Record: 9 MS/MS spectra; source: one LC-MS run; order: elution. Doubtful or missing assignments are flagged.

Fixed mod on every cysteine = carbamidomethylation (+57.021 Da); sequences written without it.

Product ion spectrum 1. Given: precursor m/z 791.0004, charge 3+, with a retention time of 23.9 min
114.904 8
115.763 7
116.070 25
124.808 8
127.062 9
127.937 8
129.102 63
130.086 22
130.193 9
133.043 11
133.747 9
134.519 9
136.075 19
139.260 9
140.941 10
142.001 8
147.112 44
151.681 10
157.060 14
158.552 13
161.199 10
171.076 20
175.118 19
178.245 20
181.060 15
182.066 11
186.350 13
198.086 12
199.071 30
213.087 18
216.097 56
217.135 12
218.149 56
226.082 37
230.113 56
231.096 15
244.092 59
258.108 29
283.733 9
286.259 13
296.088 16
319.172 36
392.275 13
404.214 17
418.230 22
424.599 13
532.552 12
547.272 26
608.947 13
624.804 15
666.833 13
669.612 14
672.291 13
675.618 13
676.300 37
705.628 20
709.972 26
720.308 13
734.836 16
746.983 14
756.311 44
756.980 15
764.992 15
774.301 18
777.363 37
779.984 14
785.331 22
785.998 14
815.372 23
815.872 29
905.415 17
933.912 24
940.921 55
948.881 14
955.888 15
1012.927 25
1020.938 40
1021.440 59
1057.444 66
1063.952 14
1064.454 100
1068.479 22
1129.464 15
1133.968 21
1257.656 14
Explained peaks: 129.10 y1-18; 130.09 y1-17; 133.04 C(cam) immonium; 136.08 Y immonium; 147.11 y1; 216.10 a2; 218.15 y2; 226.08 b2-18; 244.09 b2; 258.11 int. GEA; 404.21 y4; 547.27 y5; 709.97 y18(3+); 777.36 y7; 785.33 parent-17(3+); 815.37 y13(2+); 815.87 y13(2+)+i; 905.42 y8; 940.92 y16(2+); 1020.94 y17(2+); 1021.44 y17(2+)+i; 1064.45 y18(2+); 1068.48 y9
Best hit: NESCGGHFREEYQTEE[Methyl]GEAK (prob. 0.45); alternatively NESCGGHFREEYQTEEGE[Methyl]AK (prob. 0.45); alternatively something unlisted (prob. 0.10)
Localization is not certain.
Protein match: succinate dehydrogenase (sdhA, A0A0S3UKA6) | Residues: 598-617 | Measured neutral mass: 2369.979 Da

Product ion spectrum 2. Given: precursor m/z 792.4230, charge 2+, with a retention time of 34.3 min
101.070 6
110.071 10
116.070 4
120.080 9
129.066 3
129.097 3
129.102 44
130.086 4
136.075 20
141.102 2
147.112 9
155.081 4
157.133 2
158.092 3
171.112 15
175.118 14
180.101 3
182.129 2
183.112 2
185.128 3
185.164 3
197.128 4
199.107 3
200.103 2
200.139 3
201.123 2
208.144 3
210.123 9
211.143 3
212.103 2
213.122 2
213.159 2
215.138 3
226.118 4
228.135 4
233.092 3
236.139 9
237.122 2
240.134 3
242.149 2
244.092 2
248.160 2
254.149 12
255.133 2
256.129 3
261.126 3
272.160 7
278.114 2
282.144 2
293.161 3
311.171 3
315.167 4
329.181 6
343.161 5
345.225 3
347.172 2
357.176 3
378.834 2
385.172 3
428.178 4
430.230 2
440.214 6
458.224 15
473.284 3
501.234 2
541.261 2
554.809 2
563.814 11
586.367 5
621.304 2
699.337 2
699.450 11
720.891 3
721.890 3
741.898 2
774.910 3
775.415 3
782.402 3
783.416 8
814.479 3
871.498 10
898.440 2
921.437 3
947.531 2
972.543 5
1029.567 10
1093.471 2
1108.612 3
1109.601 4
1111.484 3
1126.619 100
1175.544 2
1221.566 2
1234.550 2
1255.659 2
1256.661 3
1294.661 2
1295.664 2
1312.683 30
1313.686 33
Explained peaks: 101.07 Q immonium; 116.07 a1; 155.08 int. PG; 158.09 y1-17; 171.11 int. AV; 175.12 y1; 200.10 int. QA; 242.15 int. IQ; 254.15 b2-18; 255.13 b2-17; 256.13 int. PGT; 272.16 b2; 311.17 b3-18; 315.17 int. KGE; 329.18 b3; 345.23 y3; 357.18 b7(2+); 385.17 int. EPGT; 428.18 int. PGTGD; 430.23 a4; 440.21 b4-18; 458.22 b4; 473.28 y4; 541.26 int. PGTGDI; 554.81 y11-18(2+); 563.81 y11(2+); 586.37 y5; 699.45 y6; 720.89 y14(2+); 783.42 parent-18(2+); 814.48 y7; 871.50 y8; 972.54 y9; 1029.57 y10; 1108.61 y11-18; 1109.60 y11-17; 1126.62 y11; 1255.66 y12; 1256.66 y12+i; 1294.66 y13-18; 1295.66 y13-17; 1312.68 y13; 1313.69 y13+i
Best hit: [Acetyl]-TKGEPGTGDIIQAVR (prob. 0.80); alternatively TK[Acetyl]GEPGTGDIIQAVR (prob. 0.10)
Localization is not certain.
Protein match: Pyridoxal 5'-phosphate synthase subunit PdxS (pdxS, A0A0S3UJQ7) | Residues: 147-161 | Measured neutral mass: 1582.831 Da

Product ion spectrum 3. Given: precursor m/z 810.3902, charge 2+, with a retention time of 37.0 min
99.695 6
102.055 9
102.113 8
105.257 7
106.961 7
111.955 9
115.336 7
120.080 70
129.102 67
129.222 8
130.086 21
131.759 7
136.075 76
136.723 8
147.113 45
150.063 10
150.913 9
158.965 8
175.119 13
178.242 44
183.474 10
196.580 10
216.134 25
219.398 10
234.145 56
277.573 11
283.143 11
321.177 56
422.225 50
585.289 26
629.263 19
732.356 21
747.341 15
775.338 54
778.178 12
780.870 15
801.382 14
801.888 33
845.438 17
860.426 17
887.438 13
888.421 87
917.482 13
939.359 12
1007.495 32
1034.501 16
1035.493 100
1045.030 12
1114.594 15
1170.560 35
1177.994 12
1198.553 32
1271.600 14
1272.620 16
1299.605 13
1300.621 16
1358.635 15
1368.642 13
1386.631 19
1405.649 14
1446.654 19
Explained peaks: 102.06 a1; 120.08 F immonium; 129.10 y1-18; 130.09 y1-17; 136.08 Y immonium; 147.11 y1; 216.13 y2-18; 234.15 y2; 321.18 y3; 422.23 y4; 585.29 y5; 629.26 b5-18; 732.36 y6; 747.34 a6; 775.34 b6; 801.38 parent-18(2+); 845.44 y7; 860.43 a7; 888.42 b7; 1007.50 a8; 1035.49 b8; 1170.56 a9; 1198.55 b9; 1271.60 a10; 1299.61 b10; 1358.64 a11; 1386.63 b11
Best hit: ETN[Ammonia-loss]RYQIFYTSSK (prob. 0.55); alternatively ETNRYQ[Ammonia-loss]IFYTSSK (prob. 0.15); alternatively something unlisted (prob. 0.30)
Localization is not certain.
Measured neutral mass: 1618.766 Da

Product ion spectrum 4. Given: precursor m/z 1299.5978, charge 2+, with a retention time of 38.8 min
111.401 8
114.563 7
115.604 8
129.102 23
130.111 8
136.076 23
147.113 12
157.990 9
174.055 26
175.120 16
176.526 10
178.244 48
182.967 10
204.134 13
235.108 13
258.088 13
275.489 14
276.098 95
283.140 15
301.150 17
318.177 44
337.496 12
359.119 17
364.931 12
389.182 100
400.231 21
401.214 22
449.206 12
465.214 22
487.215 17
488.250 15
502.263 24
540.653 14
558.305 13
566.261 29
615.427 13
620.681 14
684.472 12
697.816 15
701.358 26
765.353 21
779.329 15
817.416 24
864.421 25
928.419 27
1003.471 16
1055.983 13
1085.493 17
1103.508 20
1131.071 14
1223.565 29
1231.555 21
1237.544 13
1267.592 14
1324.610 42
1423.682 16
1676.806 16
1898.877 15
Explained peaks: 129.10 y1-18; 136.08 Y immonium; 147.11 y1; 204.13 y2; 235.11 int. YA; 258.09 b2-18; 276.10 b2; 301.15 y3-17; 318.18 y3; 359.12 int. QDD; 389.18 b3; 401.21 y4-64; 465.21 y4; 487.22 int. QDDK; 488.25 b4; 502.26 y5-64; 566.26 y5; 697.82 b11(2+); 701.36 y7-64; 765.35 y7; 864.42 y8-64; 928.42 y8; 1055.98 y17(2+); 1085.49 b9-18; 1103.51 b9; 1231.56 b10; 1267.59 parent-64(2+)
Best hit: GW[Dioxidation]LVQDDKEQYYIYAQTM[Oxidation]NGK (prob. 0.90)
Molecular formula: C115H168N28O39S | Calculated monoisotopic mass: 2597.1744 Da | Intensity explained: 58% | Measured neutral mass: 2597.181 Da

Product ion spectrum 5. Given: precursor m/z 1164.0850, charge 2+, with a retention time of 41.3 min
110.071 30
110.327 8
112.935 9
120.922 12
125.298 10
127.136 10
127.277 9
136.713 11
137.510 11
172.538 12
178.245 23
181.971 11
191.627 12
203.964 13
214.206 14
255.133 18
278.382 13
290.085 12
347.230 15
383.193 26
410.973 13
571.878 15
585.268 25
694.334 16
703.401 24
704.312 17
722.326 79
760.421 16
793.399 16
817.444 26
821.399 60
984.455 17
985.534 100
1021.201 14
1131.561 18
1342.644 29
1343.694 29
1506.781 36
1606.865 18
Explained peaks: 110.07 H immonium; 347.23 y3; 585.27 b5; 694.33 a6; 703.40 y7; 704.31 b6-18; 722.33 b6; 760.42 y8; 793.40 a7; 817.44 y9; 821.40 b7; 984.46 b8; 985.53 y11; 1342.64 b12; 1506.78 y16
Best hit: [Acetyl]-IDAGWHVYSTGLPAGGPTSASIK (prob. 0.40); alternatively something unlisted (prob. 0.60)
Measured neutral mass: 2326.155 Da

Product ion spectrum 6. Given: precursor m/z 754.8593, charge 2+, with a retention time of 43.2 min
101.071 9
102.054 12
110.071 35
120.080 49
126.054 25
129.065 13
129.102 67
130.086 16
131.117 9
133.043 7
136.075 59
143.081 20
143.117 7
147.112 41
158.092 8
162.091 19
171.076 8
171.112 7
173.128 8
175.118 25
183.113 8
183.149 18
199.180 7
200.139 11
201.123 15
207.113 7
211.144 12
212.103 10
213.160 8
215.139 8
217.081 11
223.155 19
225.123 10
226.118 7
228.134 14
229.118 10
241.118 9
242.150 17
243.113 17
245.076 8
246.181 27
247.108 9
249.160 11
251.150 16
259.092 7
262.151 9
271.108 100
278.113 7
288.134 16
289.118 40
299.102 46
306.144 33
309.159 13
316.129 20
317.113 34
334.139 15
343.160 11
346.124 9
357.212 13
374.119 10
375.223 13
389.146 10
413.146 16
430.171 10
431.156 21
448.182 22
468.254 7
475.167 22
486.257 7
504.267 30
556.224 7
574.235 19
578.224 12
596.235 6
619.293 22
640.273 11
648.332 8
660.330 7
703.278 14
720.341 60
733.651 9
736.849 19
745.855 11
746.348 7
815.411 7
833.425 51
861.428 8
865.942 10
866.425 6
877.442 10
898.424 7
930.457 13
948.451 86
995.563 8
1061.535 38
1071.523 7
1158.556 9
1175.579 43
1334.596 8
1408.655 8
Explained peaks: 101.07 Q immonium; 102.05 E immonium; 129.10 y1-18; 130.09 y1-17; 136.08 Y immonium; 143.08 a1; 147.11 y1; 171.08 b1; 200.14 int. NL-28; 201.12 int. LD-28; 215.14 int. IT; 217.08 int. TD; 228.13 int. NL; 229.12 int. LD; 245.08 int. DE; 246.18 y2; 259.09 int. EE; 278.11 int. YN; 306.14 a2; 316.13 b2-18; 317.11 b2-17; 334.14 b2; 343.16 int. NLD; 346.12 int. TDE; 357.21 y3-18; 374.12 int. DEE; 375.22 y3; 430.17 b3-18; 431.16 b3-17; 448.18 b3; 475.17 int. TDEE; 486.26 y4-18; 504.27 y4; 619.29 y5; 720.34 y6; 745.86 parent-18(2+); 746.35 parent-17(2+); 815.41 y7-18; 833.43 y7; 948.45 y8; 1061.54 y9; 1158.56 y10-17; 1175.58 y10
Best hit: [Acetyl]-QYNLDITDEEVK (prob. 0.80); alternatively something unlisted (prob. 0.20)
Measured neutral mass: 1507.704 Da

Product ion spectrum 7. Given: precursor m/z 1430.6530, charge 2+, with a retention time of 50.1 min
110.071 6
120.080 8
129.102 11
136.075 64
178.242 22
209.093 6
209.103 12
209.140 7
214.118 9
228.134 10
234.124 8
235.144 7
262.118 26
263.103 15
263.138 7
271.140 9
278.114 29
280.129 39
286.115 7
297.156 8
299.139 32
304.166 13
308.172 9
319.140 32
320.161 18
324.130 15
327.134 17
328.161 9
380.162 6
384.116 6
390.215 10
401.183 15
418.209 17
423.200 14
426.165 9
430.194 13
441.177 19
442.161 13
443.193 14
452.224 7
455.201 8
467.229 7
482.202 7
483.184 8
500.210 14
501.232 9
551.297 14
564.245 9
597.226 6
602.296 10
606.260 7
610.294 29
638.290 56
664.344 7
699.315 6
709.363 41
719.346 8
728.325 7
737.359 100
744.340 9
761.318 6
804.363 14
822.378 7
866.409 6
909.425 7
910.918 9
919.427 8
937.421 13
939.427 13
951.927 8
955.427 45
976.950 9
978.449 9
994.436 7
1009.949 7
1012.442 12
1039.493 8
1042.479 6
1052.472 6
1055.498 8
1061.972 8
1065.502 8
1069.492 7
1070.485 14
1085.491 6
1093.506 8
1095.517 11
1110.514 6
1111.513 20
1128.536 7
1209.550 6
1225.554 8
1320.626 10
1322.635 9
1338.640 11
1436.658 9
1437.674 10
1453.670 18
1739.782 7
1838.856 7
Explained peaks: 110.07 H immonium; 120.08 F immonium; 136.08 Y immonium; 209.10 int. AH; 214.12 int. VN; 228.13 int. NL; 235.14 int. VY-28; 262.12 y2-18; 263.10 y2-17; 263.14 int. VY; 271.14 int. GVN; 278.11 int. YN; 280.13 y2; 286.12 int. GNN; 297.16 b3-18; 299.14 int. YY-28; 304.17 int. FGV; 308.17 int. AHV; 319.14 int. NFG; 320.16 int. GVY; 324.13 int. DAH; 327.13 int. YY; 328.16 int. NNV; 418.21 int. VNFG; 423.20 int. DAHV; 426.17 y3-17; 430.19 b4; 441.18 int. YYN; 443.19 y3; 452.22 int. KDAH; 455.20 int. HVW[Dioxidation]; 467.23 int. FGVY; 501.23 b5; 606.26 y4; 610.29 a6; 638.29 b6; 709.36 a7; 719.35 b7-18; 737.36 b7; 804.36 b15-17(2+); 909.43 y7; 910.92 b17-17(2+); 919.43 b17(2+); 937.42 b8-18; 955.43 b8; 994.44 b9-18; 1012.44 b9; 1069.49 b20-18(2+); 1093.51 b10-18; 1111.51 b10; 1209.55 b22(2+); 1225.55 b11; 1320.63 b12-18; 1338.64 b12; 1436.66 b13-17; 1437.67 b13-17+i; 1453.67 b13
Best hit: ADKDAHVW[Dioxidation]GVNLDGNNVNFGVYYNF (prob. 0.90)
Molecular formula: C129H178N34O41 | Calculated monoisotopic mass: 2859.2889 Da | Intensity explained: 72% | Measured neutral mass: 2859.291 Da

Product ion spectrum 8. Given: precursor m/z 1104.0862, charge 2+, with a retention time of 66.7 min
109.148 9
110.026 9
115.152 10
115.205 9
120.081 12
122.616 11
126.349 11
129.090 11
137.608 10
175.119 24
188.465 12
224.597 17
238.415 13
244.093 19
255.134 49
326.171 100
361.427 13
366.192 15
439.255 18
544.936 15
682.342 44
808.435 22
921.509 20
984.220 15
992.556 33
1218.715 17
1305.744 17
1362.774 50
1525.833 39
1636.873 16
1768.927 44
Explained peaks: 175.12 y1; 244.09 int. NE; 255.13 b2; 326.17 b3; 439.26 b4; 682.34 b6; 808.44 y7; 921.51 y8; 992.56 y9; 1218.72 y11; 1305.74 y12; 1362.77 y13; 1525.83 y14; 1636.87 y15-18; 1768.93 y16
Best hit: [Delta:H(2)C(2)]-LDAINEYGSILALSYIAAQR (prob. 0.90)
Calculated monoisotopic mass: 2206.1634 Da | Intensity explained: 73% | Measured neutral mass: 2206.158 Da

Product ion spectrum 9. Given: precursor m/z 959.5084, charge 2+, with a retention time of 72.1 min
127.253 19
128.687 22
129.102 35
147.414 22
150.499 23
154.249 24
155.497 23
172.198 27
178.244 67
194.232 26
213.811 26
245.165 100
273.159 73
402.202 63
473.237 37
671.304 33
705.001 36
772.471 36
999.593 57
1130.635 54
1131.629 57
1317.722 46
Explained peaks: 245.17 a2; 273.16 b2; 402.20 b3; 473.24 b4; 671.30 b6-18; 772.47 y7; 999.59 y9; 1130.64 y10; 1131.63 y10+i
Best hit: [Delta:H(2)C(2)]-VFEAESVMNIIQSIGVR (prob. 0.40); alternatively something unlisted (prob. 0.60)
Measured neutral mass: 1917.002 Da

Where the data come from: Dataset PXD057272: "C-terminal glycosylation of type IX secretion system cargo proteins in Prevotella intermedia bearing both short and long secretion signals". Sample: Prevotella intermedia ATCC 25611 = DSM 20706. The study characterises C-terminal glycosylation and signal cleavage of type IX secretion system cargo proteins in Prevotella intermedia, which carry short or long C-terminal signal domains. Membrane and outer membrane vesicle fractions were partially deglycosylated, separated by SDS-PAGE into gel segments and analysed by LC-MS/MS; culture fluid proteins below 10 kDa were analysed to locate cleavage sites. Recorded for this sample: strain: ATCC 25611; medium: brain-heart infusion and tryptic soy broth with hemin, vitamin K and cysteine; time: 24 h growth. Digested with trypsin. The measurements were made on Orbitrap Fusion Lumos.